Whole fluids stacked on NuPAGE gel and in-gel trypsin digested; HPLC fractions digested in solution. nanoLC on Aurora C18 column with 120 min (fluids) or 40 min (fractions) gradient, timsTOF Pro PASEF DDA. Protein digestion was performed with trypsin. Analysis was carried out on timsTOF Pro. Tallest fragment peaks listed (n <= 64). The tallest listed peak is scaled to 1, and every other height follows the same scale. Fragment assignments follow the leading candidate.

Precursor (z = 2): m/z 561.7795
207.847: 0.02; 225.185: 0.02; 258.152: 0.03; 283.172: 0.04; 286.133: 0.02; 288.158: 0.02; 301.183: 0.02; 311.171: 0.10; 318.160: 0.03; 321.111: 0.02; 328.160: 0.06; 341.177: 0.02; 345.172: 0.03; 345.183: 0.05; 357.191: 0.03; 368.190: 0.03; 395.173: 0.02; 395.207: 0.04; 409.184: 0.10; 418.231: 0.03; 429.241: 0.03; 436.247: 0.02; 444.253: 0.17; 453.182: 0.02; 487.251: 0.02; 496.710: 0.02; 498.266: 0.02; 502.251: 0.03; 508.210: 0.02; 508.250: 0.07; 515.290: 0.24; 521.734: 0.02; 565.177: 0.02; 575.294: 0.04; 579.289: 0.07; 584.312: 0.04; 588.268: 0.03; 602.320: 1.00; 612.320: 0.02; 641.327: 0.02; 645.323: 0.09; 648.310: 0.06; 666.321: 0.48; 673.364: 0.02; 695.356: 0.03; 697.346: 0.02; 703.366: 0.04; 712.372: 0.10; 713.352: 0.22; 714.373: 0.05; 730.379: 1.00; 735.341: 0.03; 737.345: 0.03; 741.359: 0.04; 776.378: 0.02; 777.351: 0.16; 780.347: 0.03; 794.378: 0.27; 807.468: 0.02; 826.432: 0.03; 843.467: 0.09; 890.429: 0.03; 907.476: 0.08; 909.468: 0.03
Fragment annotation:
- 311.171: b4-H2O+
- 345.172: int. SAVS
- 409.184: y3+
- 444.253: y4-CH4SO+
- 508.250: y4+
- 515.290: y5-CH4SO+
- 579.289: y5+
- 602.320: y6-CH4SO+
- 648.310: y6-H2O+
- 666.321: y6+
- 697.346: b8-NH3+
- 714.373: b8+
- 730.379: y7-CH4SO+
- 777.351: y7-NH3+
- 794.378: y7+
- 843.467: y8-CH4SO+
- 890.429: y8-NH3+
Sequence: GGTLQSAVSM(+15.99)R (secure, 99%)
Error: -4.9 ppm
Cleavages seen: 5 of 10
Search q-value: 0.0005
Source protein: Complement component C9 (c9, A0A8C9X220)
Location: 455-465
Residues whose order the peaks leave open: G1-L4, S9-R11